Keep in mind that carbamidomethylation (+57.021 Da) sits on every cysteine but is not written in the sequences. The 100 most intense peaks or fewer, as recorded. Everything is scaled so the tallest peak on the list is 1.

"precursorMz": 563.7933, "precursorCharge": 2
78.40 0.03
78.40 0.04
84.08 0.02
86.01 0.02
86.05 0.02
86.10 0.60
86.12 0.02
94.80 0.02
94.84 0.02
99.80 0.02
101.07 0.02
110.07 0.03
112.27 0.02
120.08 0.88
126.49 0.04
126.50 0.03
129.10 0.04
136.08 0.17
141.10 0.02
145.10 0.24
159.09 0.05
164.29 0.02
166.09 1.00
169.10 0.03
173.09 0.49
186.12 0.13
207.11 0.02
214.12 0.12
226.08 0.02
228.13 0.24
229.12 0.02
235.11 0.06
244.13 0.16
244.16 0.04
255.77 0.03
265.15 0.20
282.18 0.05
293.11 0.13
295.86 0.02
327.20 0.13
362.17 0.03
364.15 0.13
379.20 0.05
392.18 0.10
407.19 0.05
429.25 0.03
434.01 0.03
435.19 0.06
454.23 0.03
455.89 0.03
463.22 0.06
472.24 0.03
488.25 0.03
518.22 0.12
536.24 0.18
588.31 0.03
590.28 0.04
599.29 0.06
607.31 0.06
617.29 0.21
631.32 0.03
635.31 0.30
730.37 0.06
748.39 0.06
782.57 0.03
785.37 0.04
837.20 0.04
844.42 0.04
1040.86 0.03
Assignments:
166.09,y1 +F
265.15,y2 +V
379.20,y3 +N
173.09,b2 +TA
244.13,b3 +A
407.19,b4 +Y
536.24,b5 +E
635.31,b6 +V
748.39,b7 +L
362.17,y3-NH3
518.22,b5-H2O
617.29,b6-H2O
844.42,b8-H2O
145.10,a2
607.31,a6
186.12,internal-NV-CO
207.11,internal-AY-CO
214.12,internal-NV
228.13,internal-LN
229.12,internal-EV
235.11,internal-AY
293.11,internal-YE
327.20,internal-VLN
364.15,internal-AYE
392.18,internal-YEV
435.19,internal-AAYE
463.22,internal-AYEV
86.10,immonium L/I
120.08,immonium F
136.08,immonium Y
Top candidate: TAAYEVLNVF
Confidence: 99%
Chemical formula: C53H79N11O16; Calculated monoisotopic mass: 1125.5706 Da; Mass error: +1.3 ppm; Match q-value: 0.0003; Protein match: Importin-95 (SMACR_05454, A0A8S8ZI08); Residues: 523-532; Measured neutral mass: 1125.572 Da; Order not shown by the fragments: T1-A2

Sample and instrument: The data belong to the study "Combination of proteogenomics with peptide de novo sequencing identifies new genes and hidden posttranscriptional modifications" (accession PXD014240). Sample: Sordaria macrospora. Conditions of this sample: strain: R19027 (wild type); genotype: wild type; genome: PRJNA391581; material: mycelium; time: 7 days; medium: BMM liquid medium; method: trypsin digestion, pH 8. Protein cleavage by trypsin.